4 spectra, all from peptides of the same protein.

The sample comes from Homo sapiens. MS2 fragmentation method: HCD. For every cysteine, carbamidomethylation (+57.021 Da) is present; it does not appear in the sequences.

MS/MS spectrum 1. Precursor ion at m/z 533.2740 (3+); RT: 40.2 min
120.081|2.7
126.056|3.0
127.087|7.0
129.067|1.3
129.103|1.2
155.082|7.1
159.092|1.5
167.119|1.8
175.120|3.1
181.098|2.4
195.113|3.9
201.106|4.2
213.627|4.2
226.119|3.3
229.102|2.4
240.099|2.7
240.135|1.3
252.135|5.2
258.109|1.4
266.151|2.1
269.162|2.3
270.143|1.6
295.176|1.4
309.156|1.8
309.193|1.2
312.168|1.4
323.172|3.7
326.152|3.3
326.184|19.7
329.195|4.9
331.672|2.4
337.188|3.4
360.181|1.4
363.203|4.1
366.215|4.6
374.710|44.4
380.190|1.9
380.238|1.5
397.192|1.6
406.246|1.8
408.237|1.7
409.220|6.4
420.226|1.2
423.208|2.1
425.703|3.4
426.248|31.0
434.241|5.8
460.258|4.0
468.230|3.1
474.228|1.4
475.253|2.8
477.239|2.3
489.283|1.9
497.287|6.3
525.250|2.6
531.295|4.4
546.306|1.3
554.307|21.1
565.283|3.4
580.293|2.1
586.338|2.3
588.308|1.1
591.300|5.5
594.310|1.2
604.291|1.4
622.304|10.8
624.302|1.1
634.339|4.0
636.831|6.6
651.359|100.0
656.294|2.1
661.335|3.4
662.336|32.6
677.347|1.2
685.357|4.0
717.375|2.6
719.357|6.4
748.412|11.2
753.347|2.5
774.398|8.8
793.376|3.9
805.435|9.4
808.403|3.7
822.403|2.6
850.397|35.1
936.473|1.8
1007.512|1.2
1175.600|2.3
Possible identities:
- MPPPPAAMGPPGAPPGR: 98%
Peaks accounted for:
y(1): 175.120
y(3): 329.195
y(4): 426.248
y(4)++: 213.627
y(5): 497.287
y(6): 554.307
y(7): 651.359
y(7)++: 326.184
y(8): 748.412
y(8)++: 374.710
y(9): 805.435
y(10): 936.473
y(11): 1007.512
y(13): 1175.600
y(13)++: 588.308
y(14)++: 636.831
y(15)++: 685.357
b(2): 229.102
b(3): 326.152
b(4): 423.208
b(6): 591.300
b(7): 662.336
b(8): 793.376
b(9): 850.397
y(3)-NH3: 312.168
y(4)-H2O: 408.237
y(4)-NH3: 409.220
y(7)-NH3: 634.339
a(2): 201.106
a(9): 822.403
int GP-CO: 127.087
int GA: 129.067
int GP: 155.082
int PP-CO: 167.119
int PP: 195.113
int PGA: 226.119
int PAA: 240.135
int GPP: 252.135
int PPA: 266.151
int GPPG: 309.156
int PPGA: 323.172
int PPAA: 337.188
int PPPA: 363.203
int PPGAP: 420.226
int PPPAA: 434.241
int PPPPA: 460.258
int PPAAM: 468.230
int PPAAMG: 525.250
int PPPPAA: 531.295
int PPPAAM: 565.283

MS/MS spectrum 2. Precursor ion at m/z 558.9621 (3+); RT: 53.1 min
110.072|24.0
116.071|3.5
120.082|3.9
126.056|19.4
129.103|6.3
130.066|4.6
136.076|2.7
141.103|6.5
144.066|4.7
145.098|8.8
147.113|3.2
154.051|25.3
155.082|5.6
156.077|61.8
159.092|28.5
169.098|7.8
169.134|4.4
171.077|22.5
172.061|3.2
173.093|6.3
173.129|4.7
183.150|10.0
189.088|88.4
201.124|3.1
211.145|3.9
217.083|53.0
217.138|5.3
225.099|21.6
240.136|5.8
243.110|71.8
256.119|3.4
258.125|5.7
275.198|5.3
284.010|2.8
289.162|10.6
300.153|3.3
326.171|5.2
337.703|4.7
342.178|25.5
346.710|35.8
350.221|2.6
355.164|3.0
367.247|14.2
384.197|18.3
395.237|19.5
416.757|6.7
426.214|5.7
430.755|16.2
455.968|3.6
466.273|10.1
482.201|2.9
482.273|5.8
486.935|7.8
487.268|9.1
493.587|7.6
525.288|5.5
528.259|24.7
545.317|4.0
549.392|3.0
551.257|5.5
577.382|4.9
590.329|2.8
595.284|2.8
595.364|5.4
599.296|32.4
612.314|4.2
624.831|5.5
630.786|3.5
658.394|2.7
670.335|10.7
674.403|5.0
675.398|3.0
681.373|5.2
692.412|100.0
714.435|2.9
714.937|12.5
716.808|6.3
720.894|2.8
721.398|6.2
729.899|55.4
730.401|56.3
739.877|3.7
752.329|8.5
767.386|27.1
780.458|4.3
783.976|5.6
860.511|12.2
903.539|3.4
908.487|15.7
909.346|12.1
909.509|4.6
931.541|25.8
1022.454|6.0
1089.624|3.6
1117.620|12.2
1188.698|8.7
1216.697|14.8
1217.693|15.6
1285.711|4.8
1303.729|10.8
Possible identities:
- SEPIRPIDPAAWVSH: 99%
Peaks accounted for:
y(1): 156.077
y(2): 243.110
y(3): 342.178
y(4): 528.259
y(5): 599.296
y(5)++: 300.153
y(6): 670.335
y(7): 767.386
y(7)++: 384.197
y(11)++: 624.831
y(12)++: 681.373
y(13)++: 729.899
y(13)+++: 486.935
b(2): 217.083
b(8): 908.487
y(2)-H2O: 225.099
y(13)-H2O++: 720.894
a(2): 189.088
int PA-CO: 141.103
int PA: 169.098
int PI-CO: 183.150
int PI: 211.145
int PAA: 240.136
int AW: 258.125
int PID: 326.171
int DPAA: 355.164
int PIR: 367.247
int PAAW: 426.214
int RPID: 482.273
int PAAWV: 525.288
int PIRPI: 577.382
int PAAWVS: 612.314
int PIRPID: 692.412
imm. H: 110.072
imm. W: 159.092
y(13)+++ 13C: 487.268
y(13)++ 13C: 730.401

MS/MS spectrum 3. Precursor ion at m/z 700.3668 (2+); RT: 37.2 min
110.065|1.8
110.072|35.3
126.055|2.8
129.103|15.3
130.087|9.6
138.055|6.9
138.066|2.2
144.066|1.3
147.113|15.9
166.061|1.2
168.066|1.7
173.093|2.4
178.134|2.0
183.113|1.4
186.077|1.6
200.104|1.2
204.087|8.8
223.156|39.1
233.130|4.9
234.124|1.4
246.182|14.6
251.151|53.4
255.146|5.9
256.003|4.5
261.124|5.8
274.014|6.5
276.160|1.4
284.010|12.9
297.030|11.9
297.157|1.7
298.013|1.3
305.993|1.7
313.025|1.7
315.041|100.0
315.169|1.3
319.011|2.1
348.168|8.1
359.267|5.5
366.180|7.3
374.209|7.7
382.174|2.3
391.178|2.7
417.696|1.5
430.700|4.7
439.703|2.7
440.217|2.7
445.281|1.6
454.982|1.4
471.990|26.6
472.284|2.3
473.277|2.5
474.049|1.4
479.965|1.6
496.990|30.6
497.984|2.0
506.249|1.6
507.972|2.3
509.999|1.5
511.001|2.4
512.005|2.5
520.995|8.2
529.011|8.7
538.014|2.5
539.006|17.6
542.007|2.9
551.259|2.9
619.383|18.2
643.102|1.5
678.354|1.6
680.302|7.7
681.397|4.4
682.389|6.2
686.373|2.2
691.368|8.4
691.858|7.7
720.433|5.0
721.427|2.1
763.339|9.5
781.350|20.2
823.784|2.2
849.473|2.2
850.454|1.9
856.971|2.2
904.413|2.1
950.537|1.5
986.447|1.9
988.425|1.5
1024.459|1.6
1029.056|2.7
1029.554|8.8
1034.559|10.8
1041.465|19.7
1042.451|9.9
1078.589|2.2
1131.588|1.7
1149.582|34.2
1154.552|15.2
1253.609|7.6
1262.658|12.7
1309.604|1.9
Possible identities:
- HLDGQETPYLVK: 99%
Peaks accounted for:
y(1): 147.113
y(2): 246.182
y(3): 359.267
y(5): 619.383
y(6): 720.433
y(7): 849.473
y(9): 1034.559
y(10): 1149.582
y(11): 1262.658
b(2): 251.151
b(3): 366.180
b(5): 551.259
b(6): 680.302
b(7): 781.350
b(7)++: 391.178
b(8)++: 439.703
b(9): 1041.465
b(10): 1154.552
b(11): 1253.609
y(1)-H2O: 129.103
y(1)-NH3: 130.087
b(3)-H2O: 348.168
b(7)-H2O: 763.339
b(7)-H2O++: 382.174
b(8)-H2O++: 430.700
a(2): 223.156
prec-H2O++: 691.368
prec-NH3++: 691.858
int PY-CO: 233.130
int PY: 261.124
int PYL: 374.209
int PYLV: 473.277
imm. H: 110.072

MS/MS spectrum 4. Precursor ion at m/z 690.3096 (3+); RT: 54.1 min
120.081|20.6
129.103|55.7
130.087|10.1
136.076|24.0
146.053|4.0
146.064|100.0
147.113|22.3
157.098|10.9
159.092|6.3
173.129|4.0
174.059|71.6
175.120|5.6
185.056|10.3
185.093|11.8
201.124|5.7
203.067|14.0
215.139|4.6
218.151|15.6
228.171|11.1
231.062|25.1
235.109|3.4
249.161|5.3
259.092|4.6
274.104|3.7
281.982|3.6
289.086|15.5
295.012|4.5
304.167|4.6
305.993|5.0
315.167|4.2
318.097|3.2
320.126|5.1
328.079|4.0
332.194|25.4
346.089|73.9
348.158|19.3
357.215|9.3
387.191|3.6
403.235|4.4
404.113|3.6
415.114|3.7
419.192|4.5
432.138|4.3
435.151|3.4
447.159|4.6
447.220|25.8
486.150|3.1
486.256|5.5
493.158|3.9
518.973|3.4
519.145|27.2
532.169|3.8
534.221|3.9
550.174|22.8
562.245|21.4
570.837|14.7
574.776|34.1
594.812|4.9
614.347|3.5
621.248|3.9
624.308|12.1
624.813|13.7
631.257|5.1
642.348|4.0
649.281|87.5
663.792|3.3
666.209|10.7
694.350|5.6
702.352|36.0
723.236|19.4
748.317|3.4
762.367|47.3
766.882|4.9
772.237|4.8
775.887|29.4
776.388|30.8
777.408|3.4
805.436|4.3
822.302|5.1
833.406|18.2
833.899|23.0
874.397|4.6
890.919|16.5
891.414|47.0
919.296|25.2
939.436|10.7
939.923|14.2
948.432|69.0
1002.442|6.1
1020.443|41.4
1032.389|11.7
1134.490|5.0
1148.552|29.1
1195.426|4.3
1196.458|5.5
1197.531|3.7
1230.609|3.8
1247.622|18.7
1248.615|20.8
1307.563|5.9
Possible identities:
- (ac)-MDDDFGVVKEEISDDNAK: 99%
Peaks accounted for:
y(1): 147.113
y(2): 218.151
y(3): 332.194
y(4): 447.220
y(5): 562.245
y(6): 649.281
y(7): 762.367
y(8): 891.414
y(9): 1020.443
y(10): 1148.552
y(10)++: 574.776
y(11): 1247.622
y(11)++: 624.308
y(13)++: 702.352
y(14)++: 775.887
y(15)++: 833.406
y(16)++: 890.919
y(17)++: 948.432
b(1): 174.059
b(2): 289.086
b(3): 404.113
b(4): 519.145
b(5): 666.209
b(6): 723.236
b(7): 822.302
b(11): 1307.563
y(1)-H2O: 129.103
y(1)-NH3: 130.087
y(2)-NH3: 201.124
y(3)-NH3: 315.167
y(9)-H2O: 1002.442
y(14)-H2O++: 766.882
y(17)-H2O++: 939.436
y(17)-NH3++: 939.923
a(1): 146.064
int GV: 157.098
int SD-H2O: 185.056
int SD: 203.067
int VK: 228.171
int DD: 231.062
int EE: 259.092
int FGV: 304.167
int SDD: 318.097
int DFG: 320.126
int DDD: 346.089
int VKE: 357.215
int KEE: 387.191
int FGVV: 403.235
int DFGV: 419.192
int SDDN: 432.138
int DDFG: 435.151
int VKEE: 486.256
int DDDF: 493.158
imm. F: 120.081
y(11)++ 13C: 624.813
y(14)++ 13C: 776.388
y(11) 13C: 1248.615

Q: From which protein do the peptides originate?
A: Segment polarity protein dishevelled homolog DVL-3 (DVL3, Q92997).

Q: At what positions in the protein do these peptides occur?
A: HLDGQETPYLVK (9-20), MDDDFGVVKEEISDDNAK (49-66), SEPIRPIDPAAWVSH (350-364), MPPPPAAMGPPGAPPGR (669-685).

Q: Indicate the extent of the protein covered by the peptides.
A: That is 62 of 716 residues, so 9%.